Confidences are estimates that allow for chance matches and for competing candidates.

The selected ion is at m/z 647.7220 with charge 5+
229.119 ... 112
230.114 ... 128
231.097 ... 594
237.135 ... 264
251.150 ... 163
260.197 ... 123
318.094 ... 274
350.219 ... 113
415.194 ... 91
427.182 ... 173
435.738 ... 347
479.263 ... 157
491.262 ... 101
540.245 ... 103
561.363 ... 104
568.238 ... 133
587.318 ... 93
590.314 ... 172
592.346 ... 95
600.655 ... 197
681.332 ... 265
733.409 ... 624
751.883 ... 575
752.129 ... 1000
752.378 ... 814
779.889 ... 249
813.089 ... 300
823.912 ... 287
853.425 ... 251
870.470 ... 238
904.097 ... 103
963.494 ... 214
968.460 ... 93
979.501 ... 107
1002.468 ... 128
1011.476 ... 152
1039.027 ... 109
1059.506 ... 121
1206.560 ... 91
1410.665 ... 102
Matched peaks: 733.41: y7, 231.10: b2, 435.74: y8 2+, 813.09: y21 3+, 318.09: SDD internal, 870.47: y8, 600.66: y16 3+, 260.20: y2, 561.36: y5
Leading candidate: TESDDLHTFLFEIRETTESLHGDISTLK - fairly confident
Calculated mass: 3233.5728 Da
Intensity explained: 30%
Cleavages seen: 7 of 27
From protein: Nuclear pore complex protein Nup214 (Nup214, Q80U93)
Organism: Mus musculus
Residues the ladder does not order: T1-E2, S3-H7, T8-E12, I13-L20, G22-D23, I24-T26, L27-K28

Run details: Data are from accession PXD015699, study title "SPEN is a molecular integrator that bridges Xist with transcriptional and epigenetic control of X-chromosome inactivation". The specimen is from Mus musculus. The sample: material: nuclear extract; extract: GFP-trap immunoprecipitate. The protease here was trypsin. MS2 spectra: HCD, acquired on Q Exactive HF-X.